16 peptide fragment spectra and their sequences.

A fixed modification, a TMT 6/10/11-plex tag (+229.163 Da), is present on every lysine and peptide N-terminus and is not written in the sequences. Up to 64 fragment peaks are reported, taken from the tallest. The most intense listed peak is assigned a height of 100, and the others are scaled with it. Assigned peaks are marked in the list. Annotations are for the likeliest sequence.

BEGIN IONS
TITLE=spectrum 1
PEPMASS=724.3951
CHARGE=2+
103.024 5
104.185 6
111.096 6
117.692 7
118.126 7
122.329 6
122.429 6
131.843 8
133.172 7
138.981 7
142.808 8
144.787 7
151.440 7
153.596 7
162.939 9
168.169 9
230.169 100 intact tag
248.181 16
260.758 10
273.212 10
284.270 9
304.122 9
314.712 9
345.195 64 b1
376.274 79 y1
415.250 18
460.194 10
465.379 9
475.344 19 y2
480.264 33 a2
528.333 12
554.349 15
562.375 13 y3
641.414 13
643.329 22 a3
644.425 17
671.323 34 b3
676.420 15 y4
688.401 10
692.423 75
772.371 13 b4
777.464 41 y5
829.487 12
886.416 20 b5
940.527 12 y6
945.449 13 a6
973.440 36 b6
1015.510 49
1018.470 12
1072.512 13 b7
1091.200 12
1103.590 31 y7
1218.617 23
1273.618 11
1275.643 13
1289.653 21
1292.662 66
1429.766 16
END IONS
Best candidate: DYYTNSVK (very strong)

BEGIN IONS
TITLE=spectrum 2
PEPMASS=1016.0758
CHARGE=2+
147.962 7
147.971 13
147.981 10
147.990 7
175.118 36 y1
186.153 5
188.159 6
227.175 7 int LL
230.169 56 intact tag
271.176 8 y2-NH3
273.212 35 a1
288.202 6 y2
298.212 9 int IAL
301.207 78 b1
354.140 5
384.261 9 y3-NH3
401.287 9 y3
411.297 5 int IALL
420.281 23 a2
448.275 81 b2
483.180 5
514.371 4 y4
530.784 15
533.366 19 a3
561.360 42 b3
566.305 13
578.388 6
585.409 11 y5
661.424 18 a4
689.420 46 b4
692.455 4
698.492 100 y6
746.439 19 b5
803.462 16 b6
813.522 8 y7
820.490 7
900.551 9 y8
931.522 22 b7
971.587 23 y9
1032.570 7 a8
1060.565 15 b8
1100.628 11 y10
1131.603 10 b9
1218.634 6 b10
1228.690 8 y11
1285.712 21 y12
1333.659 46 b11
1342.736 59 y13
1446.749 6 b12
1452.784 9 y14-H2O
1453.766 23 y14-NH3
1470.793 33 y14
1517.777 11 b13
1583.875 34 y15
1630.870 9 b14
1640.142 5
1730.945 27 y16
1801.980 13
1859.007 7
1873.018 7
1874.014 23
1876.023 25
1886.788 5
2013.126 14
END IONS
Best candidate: AFLQGGQEASDIALLLR (very strong)

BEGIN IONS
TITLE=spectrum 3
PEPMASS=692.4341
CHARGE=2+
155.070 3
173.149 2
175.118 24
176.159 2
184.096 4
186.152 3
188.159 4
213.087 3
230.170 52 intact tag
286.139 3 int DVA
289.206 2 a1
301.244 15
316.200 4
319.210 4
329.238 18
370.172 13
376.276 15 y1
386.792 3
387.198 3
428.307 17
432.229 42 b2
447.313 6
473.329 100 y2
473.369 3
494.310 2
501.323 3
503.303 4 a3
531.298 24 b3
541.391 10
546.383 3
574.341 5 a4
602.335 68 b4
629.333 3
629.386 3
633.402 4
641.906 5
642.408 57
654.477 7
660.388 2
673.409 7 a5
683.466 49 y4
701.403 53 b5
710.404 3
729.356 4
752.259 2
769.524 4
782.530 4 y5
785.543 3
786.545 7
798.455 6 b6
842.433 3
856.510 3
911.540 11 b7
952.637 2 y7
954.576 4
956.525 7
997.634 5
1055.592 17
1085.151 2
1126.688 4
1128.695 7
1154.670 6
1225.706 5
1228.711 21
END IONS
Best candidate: SDVAVPIPK (very strong)

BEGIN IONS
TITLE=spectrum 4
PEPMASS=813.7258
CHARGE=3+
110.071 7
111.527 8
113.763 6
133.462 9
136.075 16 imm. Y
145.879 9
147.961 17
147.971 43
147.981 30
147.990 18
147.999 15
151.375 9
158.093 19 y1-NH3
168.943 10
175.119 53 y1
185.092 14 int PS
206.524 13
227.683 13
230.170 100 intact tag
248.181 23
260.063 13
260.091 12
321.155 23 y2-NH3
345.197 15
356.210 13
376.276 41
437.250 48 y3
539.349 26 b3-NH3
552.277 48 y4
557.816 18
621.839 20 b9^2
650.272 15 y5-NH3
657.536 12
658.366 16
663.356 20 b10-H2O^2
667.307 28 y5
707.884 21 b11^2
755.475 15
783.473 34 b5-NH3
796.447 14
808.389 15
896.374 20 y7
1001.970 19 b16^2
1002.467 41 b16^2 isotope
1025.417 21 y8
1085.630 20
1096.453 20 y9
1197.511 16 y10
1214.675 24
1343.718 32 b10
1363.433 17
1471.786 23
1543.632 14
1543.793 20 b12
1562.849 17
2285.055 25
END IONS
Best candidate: GIRPFPSEETAENDDDVYR (strong)

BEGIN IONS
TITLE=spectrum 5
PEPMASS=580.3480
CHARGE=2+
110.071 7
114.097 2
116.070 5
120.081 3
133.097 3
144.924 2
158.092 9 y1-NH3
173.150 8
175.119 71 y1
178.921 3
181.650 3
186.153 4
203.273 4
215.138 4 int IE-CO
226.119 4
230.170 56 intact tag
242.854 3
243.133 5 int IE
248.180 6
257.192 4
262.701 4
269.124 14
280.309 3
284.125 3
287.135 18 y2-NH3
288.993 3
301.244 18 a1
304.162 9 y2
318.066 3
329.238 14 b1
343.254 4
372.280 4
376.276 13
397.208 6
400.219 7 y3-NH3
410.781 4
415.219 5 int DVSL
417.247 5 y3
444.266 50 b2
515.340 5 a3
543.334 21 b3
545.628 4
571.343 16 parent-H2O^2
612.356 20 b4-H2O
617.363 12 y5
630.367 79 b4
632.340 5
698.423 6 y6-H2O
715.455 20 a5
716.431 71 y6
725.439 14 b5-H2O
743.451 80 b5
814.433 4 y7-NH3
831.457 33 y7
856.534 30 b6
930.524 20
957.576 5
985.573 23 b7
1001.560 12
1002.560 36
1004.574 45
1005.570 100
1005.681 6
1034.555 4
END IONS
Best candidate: VDVSLIER (very strong)

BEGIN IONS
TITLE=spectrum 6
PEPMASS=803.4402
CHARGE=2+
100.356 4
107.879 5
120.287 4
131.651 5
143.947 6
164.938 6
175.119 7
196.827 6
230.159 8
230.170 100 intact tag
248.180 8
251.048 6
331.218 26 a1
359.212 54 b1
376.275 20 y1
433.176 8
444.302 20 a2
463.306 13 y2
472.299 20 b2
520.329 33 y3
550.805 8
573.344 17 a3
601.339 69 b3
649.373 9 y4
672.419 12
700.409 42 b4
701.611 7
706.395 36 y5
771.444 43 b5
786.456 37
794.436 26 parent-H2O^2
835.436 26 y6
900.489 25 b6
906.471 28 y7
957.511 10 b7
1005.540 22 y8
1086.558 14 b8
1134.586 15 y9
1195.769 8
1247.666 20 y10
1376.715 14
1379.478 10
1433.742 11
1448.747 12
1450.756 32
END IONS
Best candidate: ELEVAEGEGSK (very strong)

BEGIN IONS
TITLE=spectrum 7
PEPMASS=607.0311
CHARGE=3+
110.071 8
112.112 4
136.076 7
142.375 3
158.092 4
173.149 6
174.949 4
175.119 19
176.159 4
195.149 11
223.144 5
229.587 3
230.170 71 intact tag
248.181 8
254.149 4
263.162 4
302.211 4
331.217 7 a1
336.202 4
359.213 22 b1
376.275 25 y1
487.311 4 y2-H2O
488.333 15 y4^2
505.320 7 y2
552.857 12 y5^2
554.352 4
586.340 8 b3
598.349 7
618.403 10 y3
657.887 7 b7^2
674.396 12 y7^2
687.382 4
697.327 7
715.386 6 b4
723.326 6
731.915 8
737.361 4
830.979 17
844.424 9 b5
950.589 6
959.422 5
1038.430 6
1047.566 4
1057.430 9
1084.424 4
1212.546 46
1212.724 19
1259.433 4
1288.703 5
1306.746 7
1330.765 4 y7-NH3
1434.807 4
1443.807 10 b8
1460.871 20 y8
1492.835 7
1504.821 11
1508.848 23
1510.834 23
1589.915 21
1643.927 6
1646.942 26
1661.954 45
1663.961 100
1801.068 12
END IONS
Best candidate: ELNEEKLEK (very strong)

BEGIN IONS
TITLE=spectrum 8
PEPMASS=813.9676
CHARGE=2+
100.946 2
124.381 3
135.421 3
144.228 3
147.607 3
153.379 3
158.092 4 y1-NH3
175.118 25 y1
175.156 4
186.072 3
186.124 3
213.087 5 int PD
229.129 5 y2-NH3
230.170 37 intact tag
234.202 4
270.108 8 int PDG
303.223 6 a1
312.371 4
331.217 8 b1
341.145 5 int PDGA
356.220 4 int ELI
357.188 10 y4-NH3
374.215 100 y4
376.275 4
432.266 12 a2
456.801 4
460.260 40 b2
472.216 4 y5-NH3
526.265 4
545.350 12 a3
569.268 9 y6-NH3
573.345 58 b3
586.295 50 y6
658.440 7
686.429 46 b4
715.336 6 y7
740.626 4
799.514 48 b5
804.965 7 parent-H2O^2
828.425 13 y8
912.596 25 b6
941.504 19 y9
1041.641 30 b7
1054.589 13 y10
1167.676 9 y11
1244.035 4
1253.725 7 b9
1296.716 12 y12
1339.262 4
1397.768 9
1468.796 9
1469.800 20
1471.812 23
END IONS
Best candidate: TELILLEPDGAAR (very strong)

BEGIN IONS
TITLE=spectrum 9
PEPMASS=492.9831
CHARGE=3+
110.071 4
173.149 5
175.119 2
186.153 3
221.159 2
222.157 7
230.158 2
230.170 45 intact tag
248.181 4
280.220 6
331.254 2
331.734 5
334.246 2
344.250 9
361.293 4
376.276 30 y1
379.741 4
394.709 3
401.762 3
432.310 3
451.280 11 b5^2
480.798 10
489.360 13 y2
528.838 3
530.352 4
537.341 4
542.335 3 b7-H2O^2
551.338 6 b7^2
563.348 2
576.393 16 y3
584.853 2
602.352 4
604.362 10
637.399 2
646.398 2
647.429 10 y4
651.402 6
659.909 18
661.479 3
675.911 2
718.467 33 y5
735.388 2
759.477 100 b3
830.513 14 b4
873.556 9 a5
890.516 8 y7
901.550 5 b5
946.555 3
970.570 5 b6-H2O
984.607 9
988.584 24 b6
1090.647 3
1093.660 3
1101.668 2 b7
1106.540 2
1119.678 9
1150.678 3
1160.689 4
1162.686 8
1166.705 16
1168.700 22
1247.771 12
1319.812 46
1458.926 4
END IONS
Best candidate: KGDAASLK (very strong)

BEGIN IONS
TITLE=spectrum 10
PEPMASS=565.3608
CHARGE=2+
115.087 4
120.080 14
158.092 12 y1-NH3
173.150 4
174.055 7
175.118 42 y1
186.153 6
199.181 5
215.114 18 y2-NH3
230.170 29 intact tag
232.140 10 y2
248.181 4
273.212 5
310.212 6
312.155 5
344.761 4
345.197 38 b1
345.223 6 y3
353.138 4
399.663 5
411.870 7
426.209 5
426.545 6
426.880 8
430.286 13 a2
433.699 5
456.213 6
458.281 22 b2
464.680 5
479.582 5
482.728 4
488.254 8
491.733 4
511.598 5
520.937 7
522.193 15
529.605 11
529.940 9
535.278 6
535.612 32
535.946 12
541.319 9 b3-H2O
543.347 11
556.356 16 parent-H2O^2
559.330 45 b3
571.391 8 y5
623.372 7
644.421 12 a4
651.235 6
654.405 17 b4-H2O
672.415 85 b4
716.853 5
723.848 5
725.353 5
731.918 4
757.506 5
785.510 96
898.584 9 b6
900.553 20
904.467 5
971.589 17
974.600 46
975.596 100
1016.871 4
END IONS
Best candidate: DLTLLLGR (very strong)

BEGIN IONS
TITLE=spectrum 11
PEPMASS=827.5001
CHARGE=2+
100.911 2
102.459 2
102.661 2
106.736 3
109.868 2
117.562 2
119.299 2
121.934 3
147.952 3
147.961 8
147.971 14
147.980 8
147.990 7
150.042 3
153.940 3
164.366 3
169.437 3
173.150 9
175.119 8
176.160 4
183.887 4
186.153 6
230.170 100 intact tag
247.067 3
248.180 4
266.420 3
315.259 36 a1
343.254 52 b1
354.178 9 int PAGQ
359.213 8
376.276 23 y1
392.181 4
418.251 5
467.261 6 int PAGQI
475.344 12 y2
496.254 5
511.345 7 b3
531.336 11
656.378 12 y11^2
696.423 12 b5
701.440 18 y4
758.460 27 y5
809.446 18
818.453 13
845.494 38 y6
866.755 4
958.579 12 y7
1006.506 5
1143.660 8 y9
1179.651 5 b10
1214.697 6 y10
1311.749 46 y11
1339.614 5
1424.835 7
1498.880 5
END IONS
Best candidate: LPAGQISGPEVK (very strong)

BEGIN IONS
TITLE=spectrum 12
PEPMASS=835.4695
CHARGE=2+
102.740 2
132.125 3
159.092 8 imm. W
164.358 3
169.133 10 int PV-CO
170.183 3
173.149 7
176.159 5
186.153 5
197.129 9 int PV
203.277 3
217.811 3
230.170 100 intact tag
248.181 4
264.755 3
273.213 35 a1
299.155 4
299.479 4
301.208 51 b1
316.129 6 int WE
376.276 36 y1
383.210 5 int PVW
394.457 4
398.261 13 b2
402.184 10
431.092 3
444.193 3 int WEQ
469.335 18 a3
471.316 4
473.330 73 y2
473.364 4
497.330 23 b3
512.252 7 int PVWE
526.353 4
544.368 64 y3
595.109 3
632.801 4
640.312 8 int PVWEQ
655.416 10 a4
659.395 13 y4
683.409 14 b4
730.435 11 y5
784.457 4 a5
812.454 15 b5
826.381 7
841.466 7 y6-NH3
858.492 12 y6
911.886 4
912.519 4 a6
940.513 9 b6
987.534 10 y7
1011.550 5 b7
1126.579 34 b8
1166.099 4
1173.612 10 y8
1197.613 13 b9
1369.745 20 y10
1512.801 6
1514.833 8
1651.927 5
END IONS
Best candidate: APVWEQADAPK (very strong)

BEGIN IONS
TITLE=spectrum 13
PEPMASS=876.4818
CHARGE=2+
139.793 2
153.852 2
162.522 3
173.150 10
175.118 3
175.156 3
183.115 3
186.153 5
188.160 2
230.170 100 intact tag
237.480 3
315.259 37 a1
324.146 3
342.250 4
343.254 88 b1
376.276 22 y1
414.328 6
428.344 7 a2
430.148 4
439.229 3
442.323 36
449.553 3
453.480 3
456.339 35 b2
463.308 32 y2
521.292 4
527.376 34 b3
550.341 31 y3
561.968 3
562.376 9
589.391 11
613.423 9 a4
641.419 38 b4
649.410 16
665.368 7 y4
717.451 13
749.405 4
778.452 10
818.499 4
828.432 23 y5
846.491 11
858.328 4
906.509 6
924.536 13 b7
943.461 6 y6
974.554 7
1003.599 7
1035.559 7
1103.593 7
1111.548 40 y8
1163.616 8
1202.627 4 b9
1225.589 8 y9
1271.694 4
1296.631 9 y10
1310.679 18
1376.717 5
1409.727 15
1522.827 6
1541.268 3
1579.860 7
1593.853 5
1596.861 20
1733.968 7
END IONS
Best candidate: LLANPADYDSSK (very strong)

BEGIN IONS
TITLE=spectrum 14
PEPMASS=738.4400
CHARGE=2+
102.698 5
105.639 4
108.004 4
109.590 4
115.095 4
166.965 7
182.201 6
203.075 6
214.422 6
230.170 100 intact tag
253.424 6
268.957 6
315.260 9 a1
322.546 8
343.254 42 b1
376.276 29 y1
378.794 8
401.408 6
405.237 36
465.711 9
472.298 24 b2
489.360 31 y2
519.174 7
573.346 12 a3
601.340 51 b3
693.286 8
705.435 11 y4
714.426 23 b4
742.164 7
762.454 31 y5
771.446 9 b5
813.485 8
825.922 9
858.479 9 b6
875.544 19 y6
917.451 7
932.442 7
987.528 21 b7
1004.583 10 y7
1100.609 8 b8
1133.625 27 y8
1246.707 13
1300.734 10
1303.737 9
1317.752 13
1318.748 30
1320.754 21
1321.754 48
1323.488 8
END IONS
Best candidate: IEELGSELK (very strong)

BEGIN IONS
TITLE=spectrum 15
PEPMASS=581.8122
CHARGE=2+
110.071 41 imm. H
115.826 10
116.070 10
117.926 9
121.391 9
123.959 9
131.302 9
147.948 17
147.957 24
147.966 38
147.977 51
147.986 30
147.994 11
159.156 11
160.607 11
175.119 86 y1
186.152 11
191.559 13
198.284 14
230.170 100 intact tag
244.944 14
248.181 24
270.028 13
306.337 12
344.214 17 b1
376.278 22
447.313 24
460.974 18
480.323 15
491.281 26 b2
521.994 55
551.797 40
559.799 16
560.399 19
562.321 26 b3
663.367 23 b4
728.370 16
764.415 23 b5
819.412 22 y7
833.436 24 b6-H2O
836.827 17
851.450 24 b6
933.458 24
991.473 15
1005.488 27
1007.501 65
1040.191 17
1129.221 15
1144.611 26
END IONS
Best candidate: NFATTSHR (very strong)

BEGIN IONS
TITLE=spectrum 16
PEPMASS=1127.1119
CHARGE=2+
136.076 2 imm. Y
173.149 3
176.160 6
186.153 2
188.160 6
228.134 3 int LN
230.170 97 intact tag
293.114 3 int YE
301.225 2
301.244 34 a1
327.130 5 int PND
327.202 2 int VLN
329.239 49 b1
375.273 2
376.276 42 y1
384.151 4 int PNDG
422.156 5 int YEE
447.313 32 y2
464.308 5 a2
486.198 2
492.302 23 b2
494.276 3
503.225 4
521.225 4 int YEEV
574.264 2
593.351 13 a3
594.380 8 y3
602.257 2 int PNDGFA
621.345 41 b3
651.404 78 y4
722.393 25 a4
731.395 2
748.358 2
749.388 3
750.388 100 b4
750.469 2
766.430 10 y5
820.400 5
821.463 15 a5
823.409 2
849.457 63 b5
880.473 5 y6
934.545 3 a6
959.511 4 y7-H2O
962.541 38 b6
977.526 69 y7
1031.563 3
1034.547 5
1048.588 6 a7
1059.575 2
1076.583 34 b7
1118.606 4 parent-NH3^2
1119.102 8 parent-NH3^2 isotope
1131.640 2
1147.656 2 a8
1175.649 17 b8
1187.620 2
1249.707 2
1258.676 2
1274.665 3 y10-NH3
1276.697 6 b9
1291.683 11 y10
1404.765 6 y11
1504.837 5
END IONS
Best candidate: VYEEVLNVTPNDGFAK (very strong)

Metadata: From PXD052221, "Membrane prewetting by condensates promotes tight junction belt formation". The sample was sourced from Canis lupus familiaris. The protease used was trypsin. What were the spectra measured on? Orbitrap Fusion Lumos.